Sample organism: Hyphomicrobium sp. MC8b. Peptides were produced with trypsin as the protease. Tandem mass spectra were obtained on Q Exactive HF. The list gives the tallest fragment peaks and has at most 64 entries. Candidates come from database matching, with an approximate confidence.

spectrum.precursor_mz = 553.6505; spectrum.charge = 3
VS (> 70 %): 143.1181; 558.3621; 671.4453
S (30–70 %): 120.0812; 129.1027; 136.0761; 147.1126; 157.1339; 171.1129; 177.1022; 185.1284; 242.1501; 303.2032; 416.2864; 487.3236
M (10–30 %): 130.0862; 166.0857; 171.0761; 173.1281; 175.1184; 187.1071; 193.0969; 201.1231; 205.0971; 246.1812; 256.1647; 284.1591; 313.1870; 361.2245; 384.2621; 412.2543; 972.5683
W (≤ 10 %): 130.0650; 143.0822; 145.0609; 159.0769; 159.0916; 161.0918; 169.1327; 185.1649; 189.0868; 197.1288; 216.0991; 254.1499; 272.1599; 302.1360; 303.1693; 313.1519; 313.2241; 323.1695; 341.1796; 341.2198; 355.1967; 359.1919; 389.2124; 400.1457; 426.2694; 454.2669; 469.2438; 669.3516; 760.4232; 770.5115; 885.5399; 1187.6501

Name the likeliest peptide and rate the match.
AVTSLSGASDVLAALGVK (99%)

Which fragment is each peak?
129.1027: y_1-H2O
130.0862: y_1-NH3
143.0822: internal-AA
143.1181: a_2
145.0609: internal-SG
147.1126: y_1
157.1339: internal-LA-CO
159.0769: internal-AS
161.0918: internal-TS-CO
171.0761: internal-TS-H2O
171.1129: b_2
173.1281: internal-VT-CO
185.1284: internal-LA
189.0868: internal-TS
201.1231: internal-VT
216.0991: internal-SGA
242.1501: internal-ALG
246.1812: y_2
254.1499: b_3-H2O
256.1647: internal-LAA
272.1599: b_3
302.1360: internal-SDV
303.2032: y_3
313.1870: internal-AALG
341.1796: b_4-H2O
341.2198: internal-ALGV
359.1919: b_4
416.2864: y_4
454.2669: b_5-H2O
487.3236: y_5
558.3621: y_6
669.3516: b_8-H2O
671.4453: y_7
770.5115: y_8
885.5399: y_9
972.5683: y_10

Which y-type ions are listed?
y1, y2, y3, y4, y5, y6, y7, y8, y9 and y10.

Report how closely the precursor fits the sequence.
We calculate m/z 553.6490, so the error is +2.8 ppm.

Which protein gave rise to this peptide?
Anthranilate phosphoribosyltransferase (trpD, N0BBS1, Hyphomicrobium denitrificans), residues 127 to 144.